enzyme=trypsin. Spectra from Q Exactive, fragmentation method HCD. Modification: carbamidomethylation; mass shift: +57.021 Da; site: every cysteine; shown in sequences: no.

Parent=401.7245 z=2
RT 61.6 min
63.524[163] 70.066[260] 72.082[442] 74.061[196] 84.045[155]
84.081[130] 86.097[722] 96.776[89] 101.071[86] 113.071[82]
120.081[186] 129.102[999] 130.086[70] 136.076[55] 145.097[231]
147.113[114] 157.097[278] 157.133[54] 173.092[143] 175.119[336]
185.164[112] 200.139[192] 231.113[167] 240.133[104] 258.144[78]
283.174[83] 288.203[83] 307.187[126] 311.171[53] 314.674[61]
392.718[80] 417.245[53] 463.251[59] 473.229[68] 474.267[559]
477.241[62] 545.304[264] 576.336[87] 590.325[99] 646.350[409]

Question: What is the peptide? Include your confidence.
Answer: GVTAGLER, 98%

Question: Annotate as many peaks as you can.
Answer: 72.082 (imm(V)), 74.061 (imm(T)), 84.045 (imm(E-H2O)), 86.097 (imm(L/I)), 129.102 (a2+), 145.097 (internal-TA-CO), 157.097 (b2+), 173.092 (internal-TA), 175.119 (y1+), 240.133 (b3-H2O+), 258.144 (b3+), 311.171 (b4-H2O+), 314.674 (y6-H2O++), 392.718 (p-H2O++), 417.245 (y3+), 474.267 (y4+), 545.304 (y5+), 646.350 (y6+)